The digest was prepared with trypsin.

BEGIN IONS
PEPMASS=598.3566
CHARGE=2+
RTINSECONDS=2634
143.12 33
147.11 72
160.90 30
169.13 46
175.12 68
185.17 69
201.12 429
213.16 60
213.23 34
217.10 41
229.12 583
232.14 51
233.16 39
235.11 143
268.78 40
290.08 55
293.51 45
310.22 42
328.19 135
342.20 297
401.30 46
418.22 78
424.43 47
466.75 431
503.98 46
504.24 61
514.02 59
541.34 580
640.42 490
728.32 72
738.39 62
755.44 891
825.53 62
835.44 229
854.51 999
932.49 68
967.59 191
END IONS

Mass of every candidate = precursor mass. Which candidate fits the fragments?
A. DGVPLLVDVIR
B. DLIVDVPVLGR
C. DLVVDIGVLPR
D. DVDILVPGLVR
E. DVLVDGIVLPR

Candidate B.

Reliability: 0.99
Labelled peaks:
175.12: y1
185.17: int(IV-CO)
201.12: a2
213.16: int(IV)
229.12: b2
232.14: y2
328.19: int(IVD)
342.20: b3
541.34: y5
640.42: y6
755.44: y7
854.51: y8
967.59: y9